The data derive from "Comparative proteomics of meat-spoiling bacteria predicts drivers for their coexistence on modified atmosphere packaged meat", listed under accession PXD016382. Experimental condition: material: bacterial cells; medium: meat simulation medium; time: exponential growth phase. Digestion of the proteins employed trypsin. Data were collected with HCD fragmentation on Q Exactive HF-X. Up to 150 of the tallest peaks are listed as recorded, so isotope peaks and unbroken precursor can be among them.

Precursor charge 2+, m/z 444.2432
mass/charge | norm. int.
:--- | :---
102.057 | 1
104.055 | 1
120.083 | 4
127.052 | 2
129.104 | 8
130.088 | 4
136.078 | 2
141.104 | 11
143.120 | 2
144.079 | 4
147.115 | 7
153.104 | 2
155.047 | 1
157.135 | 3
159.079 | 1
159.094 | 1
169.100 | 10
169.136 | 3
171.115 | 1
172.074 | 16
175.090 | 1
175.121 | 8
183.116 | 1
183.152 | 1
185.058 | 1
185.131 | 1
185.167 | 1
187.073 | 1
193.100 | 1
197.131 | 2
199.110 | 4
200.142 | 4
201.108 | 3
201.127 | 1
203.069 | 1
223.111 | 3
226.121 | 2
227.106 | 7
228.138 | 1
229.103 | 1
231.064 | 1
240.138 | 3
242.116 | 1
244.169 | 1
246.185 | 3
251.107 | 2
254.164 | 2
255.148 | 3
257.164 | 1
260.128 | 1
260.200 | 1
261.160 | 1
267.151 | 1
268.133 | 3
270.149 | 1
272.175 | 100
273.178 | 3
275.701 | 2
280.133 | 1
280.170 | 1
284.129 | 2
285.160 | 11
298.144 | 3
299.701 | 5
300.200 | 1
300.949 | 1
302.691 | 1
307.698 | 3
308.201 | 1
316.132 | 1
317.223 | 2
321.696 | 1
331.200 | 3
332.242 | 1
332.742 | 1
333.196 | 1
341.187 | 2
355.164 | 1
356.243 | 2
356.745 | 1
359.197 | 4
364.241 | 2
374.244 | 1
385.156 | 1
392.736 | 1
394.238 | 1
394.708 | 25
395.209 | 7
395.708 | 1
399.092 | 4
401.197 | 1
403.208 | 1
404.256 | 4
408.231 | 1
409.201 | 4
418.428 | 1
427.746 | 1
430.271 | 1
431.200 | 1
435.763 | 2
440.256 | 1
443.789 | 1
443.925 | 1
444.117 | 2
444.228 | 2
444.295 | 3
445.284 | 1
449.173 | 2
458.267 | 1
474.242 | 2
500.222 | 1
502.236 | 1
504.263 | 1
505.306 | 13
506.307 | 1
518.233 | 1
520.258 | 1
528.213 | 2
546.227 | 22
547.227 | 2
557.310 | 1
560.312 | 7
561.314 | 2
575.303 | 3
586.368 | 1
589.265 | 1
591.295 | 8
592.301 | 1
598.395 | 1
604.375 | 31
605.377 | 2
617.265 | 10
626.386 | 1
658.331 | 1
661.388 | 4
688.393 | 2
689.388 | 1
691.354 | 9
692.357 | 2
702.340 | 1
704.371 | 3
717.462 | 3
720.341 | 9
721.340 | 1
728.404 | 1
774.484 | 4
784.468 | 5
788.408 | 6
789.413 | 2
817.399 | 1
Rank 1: VPMGENLK
How sure: 0.90
Explained intensity: 16% | Bonds covered: 6 of 7 | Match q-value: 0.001 | Protein: 2,3-bisphosphoglycerate-dependent phosphoglycerate mutase (gpmA, A0AAW9K2P9) | Position in protein: 145-152 | Neutral mass: 886.472 Da
Assignments: immonium E 102.06; immonium M 104.06; y1-H2O 129.10; y1-NH3 130.09; y1 147.12; a2 169.14; b2 197.13; y2 260.20; y3 374.24; y7²⁺ 394.71; y7²⁺+i 395.21; y7²⁺+2i 395.71; y5 560.31; y5+i 561.31; y6 691.35; y6+i 692.36; y7 788.41; y7+i 789.41
Likely co-fragmented peptide: NGIVTSAVK (2+, m/z 444.77): b2 172.07; y2 246.19; b3 285.16; y3 317.22; y4 404.26; y5 505.31; y6 604.38; y7 717.46; y8 774.48